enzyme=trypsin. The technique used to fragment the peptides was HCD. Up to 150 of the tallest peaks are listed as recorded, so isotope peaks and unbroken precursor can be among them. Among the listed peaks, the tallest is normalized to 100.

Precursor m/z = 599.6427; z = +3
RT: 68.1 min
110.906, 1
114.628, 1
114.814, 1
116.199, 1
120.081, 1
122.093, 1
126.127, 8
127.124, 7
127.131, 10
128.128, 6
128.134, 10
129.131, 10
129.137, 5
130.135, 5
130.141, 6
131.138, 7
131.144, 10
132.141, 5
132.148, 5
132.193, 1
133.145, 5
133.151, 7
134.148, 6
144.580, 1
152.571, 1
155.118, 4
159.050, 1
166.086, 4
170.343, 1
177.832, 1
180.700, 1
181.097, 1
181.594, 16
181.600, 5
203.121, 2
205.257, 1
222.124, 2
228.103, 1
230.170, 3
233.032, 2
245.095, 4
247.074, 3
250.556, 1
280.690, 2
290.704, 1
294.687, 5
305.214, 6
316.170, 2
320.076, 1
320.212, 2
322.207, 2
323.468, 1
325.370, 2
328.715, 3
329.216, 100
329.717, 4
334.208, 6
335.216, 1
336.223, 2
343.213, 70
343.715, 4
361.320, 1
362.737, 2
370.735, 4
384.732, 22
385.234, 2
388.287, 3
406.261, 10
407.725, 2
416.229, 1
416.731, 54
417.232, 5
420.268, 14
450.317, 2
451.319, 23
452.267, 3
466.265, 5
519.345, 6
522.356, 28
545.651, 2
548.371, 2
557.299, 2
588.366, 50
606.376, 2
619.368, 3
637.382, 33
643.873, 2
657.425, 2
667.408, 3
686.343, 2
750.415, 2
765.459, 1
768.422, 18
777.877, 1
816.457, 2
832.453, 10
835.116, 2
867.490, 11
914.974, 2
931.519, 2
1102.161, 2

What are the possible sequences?
* [TMTpro]-TIS[Phospho]PM[Oxidation]VMDAK[TMTpro] | near certain, 99%

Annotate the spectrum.
  126.13 tag reporter
  127.12 tag reporter
  127.13 tag reporter
  128.13 tag reporter
  128.13 tag reporter
  129.13 tag reporter
  129.14 tag reporter
  130.14 tag reporter
  130.14 tag reporter
  131.14 tag reporter
  131.14 tag reporter
  132.14 tag reporter
  132.15 tag reporter
  133.15 tag reporter
  133.15 tag reporter
  134.15 tag reporter
  305.21 cleaved tag
  406.26 b1
  451.32 y1
  519.35 b2
  522.36 y2
  588.37 b3-H3PO4
  619.37 y3-H2O
  637.38 y3
  686.34 b3
  750.42 y4-H2O
  768.42 y4
  832.45 b5-H3PO4
  867.49 y5
  931.52 b6-H3PO4

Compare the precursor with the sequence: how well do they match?
m/z calculated: 599.6443. Resulting error: -2.7 ppm.

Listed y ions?
y1, y2, y3, y4 and y5.

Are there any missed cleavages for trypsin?
No.